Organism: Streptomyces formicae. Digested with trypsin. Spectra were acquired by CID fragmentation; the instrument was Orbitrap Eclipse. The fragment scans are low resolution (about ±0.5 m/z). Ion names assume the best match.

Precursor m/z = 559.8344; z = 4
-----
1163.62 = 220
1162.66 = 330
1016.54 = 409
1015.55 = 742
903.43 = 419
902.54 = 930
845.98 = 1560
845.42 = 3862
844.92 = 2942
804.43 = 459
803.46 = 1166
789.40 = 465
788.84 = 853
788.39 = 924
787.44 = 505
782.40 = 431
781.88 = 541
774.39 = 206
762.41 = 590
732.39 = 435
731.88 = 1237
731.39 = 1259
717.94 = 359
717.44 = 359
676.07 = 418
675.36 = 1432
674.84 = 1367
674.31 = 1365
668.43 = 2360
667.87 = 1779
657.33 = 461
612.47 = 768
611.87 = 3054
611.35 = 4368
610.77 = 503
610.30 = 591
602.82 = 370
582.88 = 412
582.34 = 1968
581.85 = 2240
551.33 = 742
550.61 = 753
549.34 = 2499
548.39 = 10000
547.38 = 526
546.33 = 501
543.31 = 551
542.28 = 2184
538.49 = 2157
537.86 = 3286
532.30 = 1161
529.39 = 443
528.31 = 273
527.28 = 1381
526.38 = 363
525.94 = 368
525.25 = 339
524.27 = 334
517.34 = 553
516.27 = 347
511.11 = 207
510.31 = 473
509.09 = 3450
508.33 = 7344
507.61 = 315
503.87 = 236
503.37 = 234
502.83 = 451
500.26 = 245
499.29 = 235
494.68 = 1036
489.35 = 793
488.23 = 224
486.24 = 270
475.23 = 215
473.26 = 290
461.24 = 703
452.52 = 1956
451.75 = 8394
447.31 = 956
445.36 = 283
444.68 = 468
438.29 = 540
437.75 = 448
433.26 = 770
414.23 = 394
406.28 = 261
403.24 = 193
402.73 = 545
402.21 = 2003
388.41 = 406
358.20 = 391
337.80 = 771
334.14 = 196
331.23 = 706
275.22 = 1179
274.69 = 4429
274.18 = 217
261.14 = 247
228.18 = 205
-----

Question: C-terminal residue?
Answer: K, lysine.

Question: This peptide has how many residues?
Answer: Residues: 14.

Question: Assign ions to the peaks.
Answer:
451.75 y1+
548.39 y2+
537.86 y7++
611.35 y8++
803.46 b4+
581.85 b7++
675.36 b9++
731.88 b10++
788.84 b11++
845.42 b12++
902.54 b5+ or y13++
549.34 y2+ iso1
804.43 b4+ iso1

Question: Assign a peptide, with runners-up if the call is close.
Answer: [TMTpro]-QLQEVLFGELNLPK[TMTpro] (confidence 0.99)

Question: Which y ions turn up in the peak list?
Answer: y1, y2, y7 and y8.